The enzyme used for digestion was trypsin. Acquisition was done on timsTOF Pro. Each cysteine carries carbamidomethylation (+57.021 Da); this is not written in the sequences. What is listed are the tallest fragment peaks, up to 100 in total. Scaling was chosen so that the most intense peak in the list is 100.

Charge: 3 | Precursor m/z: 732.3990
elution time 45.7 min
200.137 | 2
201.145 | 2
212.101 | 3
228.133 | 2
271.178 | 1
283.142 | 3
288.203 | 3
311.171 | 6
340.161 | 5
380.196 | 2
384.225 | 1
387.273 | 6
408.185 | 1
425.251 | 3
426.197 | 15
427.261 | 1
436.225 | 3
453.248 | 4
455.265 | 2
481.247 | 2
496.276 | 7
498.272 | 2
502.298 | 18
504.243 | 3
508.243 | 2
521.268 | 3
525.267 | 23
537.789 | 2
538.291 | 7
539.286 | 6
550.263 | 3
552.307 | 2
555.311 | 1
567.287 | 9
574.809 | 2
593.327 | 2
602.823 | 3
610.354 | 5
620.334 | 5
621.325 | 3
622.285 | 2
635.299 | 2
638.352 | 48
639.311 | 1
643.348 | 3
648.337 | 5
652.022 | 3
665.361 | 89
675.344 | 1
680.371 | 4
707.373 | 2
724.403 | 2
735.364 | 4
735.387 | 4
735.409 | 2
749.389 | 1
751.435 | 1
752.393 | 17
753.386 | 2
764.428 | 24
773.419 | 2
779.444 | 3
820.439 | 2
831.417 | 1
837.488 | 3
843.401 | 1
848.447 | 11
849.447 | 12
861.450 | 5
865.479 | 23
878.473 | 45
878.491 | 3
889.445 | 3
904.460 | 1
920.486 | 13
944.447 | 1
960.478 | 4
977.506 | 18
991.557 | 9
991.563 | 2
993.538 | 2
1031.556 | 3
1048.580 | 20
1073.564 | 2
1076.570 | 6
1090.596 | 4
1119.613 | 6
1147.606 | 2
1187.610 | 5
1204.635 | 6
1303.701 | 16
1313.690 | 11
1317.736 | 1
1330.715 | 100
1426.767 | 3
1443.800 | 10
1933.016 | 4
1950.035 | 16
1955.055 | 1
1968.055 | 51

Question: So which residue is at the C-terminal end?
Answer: The residue is arginine (R).

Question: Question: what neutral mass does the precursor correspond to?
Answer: 2194.175 Da, found by subtracting 1.00728 from the m/z and multiplying the difference by 3.

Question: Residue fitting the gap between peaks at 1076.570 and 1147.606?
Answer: A gap of 71.036 fits alanine (A), residue mass 71.037.

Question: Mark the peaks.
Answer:
288.203 y2
387.273 y3
502.298 y4
665.361 y5
764.428 y6
878.473 y7
991.557 y8
496.276 y8^2+
1048.580 y9
1119.613 y10
1330.715 y12
1443.800 y13
1968.055 y18
228.133 b2
538.291 b5
752.393 b7
865.479 b8
1076.570 b10
1147.606 b11
1204.635 b12
271.178 y2-NH3
648.337 y5-NH3
861.450 y7-NH3
1031.556 y9-NH3
1313.690 y12-NH3
1426.767 y13-NH3
820.439 y15-H2O^2+
1950.035 y18-H2O
521.268 b5-NH3
735.364 b7-NH3
848.447 b8-NH3
1187.610 b12-NH3
200.137 a2
724.403 a7
837.488 a8
212.101 internal PN
283.142 internal PNA
311.171 internal PNV
340.161 internal PNAG
384.225 internal GLNV
426.197 internal PNVD
453.248 internal PNAGL
525.267 internal PNVDV
567.287 internal PNAGLN
638.352 internal PNVDVL
849.447 b8-NH3 isotope

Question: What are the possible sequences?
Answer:
  NIPNVDVLPNAGLNVYDVLR, 0.99

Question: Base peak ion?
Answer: m/z 1330.715 corresponds to y12, i.e. the last 12 residues (PNAGLNVYDVLR), charge 1+.

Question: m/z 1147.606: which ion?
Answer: Assignment for m/z 1147.606: b11, i.e. the first 11 residues (NIPNVDVLPNA), charge 1+.

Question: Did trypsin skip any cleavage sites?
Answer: It has none.